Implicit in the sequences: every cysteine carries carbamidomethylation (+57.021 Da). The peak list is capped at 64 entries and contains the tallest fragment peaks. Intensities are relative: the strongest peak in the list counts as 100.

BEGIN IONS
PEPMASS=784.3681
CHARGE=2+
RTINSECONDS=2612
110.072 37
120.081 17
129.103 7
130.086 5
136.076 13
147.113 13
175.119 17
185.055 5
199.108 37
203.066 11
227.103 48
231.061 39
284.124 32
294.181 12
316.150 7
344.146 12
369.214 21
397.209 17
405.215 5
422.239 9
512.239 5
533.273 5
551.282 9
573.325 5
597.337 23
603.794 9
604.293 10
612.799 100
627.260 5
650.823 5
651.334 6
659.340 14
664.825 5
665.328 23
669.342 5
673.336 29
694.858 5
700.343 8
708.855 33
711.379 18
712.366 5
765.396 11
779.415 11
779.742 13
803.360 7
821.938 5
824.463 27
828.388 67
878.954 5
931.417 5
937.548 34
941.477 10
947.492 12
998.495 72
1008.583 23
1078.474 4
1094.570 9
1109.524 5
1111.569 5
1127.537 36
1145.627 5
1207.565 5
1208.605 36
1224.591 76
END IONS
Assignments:
mz,ion
612.80,y10^2+
1224.59,y10
998.50,y8
828.39,y6
227.10,int. PE
231.06,b2
199.11,int. PE-CO
1127.54,y9
284.12,int. PEG
665.33,y5
397.21,int. LPEG
120.08,imm(F)
136.08,imm(Y)
147.11,y1
294.18,y2
344.15,b3
203.07,a2
941.48,y7
604.29,y10-H2O^2+ isotope
422.24,y3
551.28,y4
603.79,y10-H2O^2+
316.15,a3
129.10,y1-H2O
1109.52,y9-H2O
1207.57,y10-NH3
627.26,b6
533.27,y4-H2O
130.09,y1-NH3
669.34,y11^2+
405.22,y3-NH3
Ranking:
1) DDLPEGIYNEQFK - 99%
Modified residues: none; Monoisotopic mass: 1566.7202 Da; Error: +0.9 ppm; Matched intensity: 61%; Cleavages seen: 11 of 12; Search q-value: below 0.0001; From protein: Lysine--tRNA ligase (lysS, Q7N1C8); Residues: 101-113; Neutral mass: 1566.722 Da

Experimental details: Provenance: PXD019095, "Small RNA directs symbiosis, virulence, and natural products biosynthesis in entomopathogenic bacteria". Species of origin: Photorhabdus laumondii. Cleaved with trypsin. Spectrometer: Q Exactive.